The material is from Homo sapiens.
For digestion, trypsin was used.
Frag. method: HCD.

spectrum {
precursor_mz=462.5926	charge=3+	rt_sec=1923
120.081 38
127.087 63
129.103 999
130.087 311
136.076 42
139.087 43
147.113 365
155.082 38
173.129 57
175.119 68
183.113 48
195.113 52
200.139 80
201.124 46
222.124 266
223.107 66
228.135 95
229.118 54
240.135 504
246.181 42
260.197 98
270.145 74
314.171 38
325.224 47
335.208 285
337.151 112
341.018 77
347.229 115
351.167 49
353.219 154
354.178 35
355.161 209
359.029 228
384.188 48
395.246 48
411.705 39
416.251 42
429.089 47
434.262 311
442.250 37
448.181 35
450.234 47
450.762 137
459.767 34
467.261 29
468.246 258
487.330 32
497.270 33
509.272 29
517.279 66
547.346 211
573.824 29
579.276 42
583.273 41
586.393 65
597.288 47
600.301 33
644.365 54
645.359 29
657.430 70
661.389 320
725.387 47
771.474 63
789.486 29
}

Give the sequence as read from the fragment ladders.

Precursor at m/z 462.5926 and 3+, hence neutral mass 1384.756 Da.

y ions, from the C-terminus, starting at water plus a proton (19.018):
y1 147.113: +128.095 = K
y2 260.197: +113.084 = L/I
y3 347.229: +87.032 = S
y4 434.262: +87.033 = S
y5 547.346: +113.084 = L/I
y6 661.389: +114.043 = N
y7 789.486: +128.097 = K
Remaining mass between the last y ion and MH+: 596.28 = an unread stretch

b-ion ladder, read starting at the N-terminus, from a single proton (1.007):
b(n) 240.135: +239.128 = an unread stretch
b(n) 353.219: +113.084 = L/I
b(n) 468.246: +115.027 = D
b(n) 597.288: +129.042 = E
b(n) 725.387: +128.099 = K

These steps get as far as <gap 239.128>LDEKNLSSLK, leaving the gaps open. Each L may be isoleucine.

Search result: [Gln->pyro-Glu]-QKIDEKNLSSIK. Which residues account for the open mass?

239.128 = [Gln->pyro-Glu]-QK (calculated 239.127)
Calculated mass 1384.756 Da; observed 1384.756 Da.

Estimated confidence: 0.99
Labelled peaks:
- y1-H2O, 129.103
- b2, 240.135
- y1, 147.113
- y6, 661.389
- y1-NH3, 130.087
- y4, 434.262
- b3-H2O, 335.208
- b2-H2O, 222.124
- b4, 468.246
- y5, 547.346
- b3, 353.219
- y8-H2O(2+), 450.762
- y3, 347.229
- y2, 260.197
- internal NL, 228.135
- internal NL-CO, 200.139
- b2-NH3, 223.107
- y9(2+), 517.279
- y7-H2O, 771.474
- internal LS-CO, 173.129
- y6-NH3, 644.365
- internal ID, 229.118
- internal LS-H2O, 183.113
- y7(2+), 395.246
- b4-H2O, 450.234
- b6, 725.387
- a3, 325.224
- b5, 597.288
- internal LS, 201.124
- b5-H2O, 579.276
- y4-H2O, 416.251
- b7-NH3(2+), 411.705
- y8(2+), 459.767
- y7, 789.486
- y10(2+), 573.824